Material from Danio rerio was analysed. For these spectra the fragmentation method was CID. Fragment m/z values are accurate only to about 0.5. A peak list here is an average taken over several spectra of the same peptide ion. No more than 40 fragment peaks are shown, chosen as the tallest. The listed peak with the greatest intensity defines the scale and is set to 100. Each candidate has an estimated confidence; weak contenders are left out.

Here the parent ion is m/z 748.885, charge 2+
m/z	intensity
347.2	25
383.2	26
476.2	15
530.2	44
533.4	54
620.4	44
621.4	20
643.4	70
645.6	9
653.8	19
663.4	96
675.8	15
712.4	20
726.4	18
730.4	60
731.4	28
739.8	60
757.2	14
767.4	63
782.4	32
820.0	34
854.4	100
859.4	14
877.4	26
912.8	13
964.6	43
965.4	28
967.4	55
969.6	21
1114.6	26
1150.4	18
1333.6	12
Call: GDPLFLSFSGETVK
Assignment confidence: secure, 99%
PTMs: none; Chemical formula: C69H105N15O22; Monoisotopic mass: 1495.7559 Da; Explained intensity: 75%; Source protein: N-acyl-aromatic-L-amino acid amidohydrolase (carboxylate-forming) B (acy3.2, Q6DHQ3); Protein's organism: Danio rerio; Order not fixed by the main ion series: G1-L4, T12-K14
Fragment matches: y3 (347.2); y4 (476.2); y5 (533.4); y6 (620.4); y7 (767.4); y8 (854.4); y9 (967.4); y10 (1114.6); b4 (383.2); b5 (530.2); b6 (643.4); b7 (730.4); b8 (877.4); b9 (964.6); b11 (1150.4); b7-18 (712.4); b8-18 (859.4); precursor-18^2 (739.8); y6 M+1 (621.4); b7 M+1 (731.4); b9 M+1 (965.4)